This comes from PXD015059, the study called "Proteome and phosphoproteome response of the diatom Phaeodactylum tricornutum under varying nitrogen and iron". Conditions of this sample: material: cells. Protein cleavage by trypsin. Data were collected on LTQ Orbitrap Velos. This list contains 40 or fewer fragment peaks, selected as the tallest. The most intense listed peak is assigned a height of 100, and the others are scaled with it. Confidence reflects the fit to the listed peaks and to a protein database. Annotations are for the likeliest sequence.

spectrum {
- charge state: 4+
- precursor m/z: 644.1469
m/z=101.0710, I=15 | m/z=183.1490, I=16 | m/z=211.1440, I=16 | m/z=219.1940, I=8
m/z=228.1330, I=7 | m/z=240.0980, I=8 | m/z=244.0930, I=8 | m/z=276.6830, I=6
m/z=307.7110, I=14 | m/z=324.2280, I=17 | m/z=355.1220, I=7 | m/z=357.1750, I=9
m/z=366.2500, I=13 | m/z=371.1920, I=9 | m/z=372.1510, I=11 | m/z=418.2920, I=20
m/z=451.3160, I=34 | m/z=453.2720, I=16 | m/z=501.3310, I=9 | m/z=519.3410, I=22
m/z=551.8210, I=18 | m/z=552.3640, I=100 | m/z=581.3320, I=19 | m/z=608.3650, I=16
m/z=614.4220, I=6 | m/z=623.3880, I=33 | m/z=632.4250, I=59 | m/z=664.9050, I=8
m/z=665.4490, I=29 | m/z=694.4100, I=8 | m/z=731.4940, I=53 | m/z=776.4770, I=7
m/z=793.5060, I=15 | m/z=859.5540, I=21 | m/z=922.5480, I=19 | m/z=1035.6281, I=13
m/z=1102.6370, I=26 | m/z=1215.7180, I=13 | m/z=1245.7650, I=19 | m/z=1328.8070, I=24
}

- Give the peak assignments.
  451.3160 → y1
552.3640 → y2
276.6830 → y2(2+)
665.4490 → y3
793.5060 → y4
922.5480 → y5
1035.6281 → y6
1245.7650 → y8
623.3880 → y8(2+)
418.2920 → b1
519.3410 → b2
632.4250 → b3
731.4940 → b4
859.5540 → b5
1102.6370 → b7
1215.7180 → b8
1328.8070 → b9
776.4770 → y4-NH3
501.3310 → b2-H2O
614.4220 → b3-H2O
183.1490 → internal LP-CO
211.1440 → internal LP
228.1330 → internal VQ
244.0930 → internal QD
324.2280 → internal LLP
357.1750 → internal QDL
371.1920 → internal LEQ
372.1510 → internal QQD
453.2720 → internal PILE
694.4100 → internal PILEQI
101.0710 → imm Q

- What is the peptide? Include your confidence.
  * [iTRAQ8plex]-ITLVQQDLLPILEQITK[iTRAQ8plex] (prob. 0.99)

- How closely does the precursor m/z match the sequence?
  The calculated m/z equals 644.1489; accordingly, the error equals -3.1 ppm.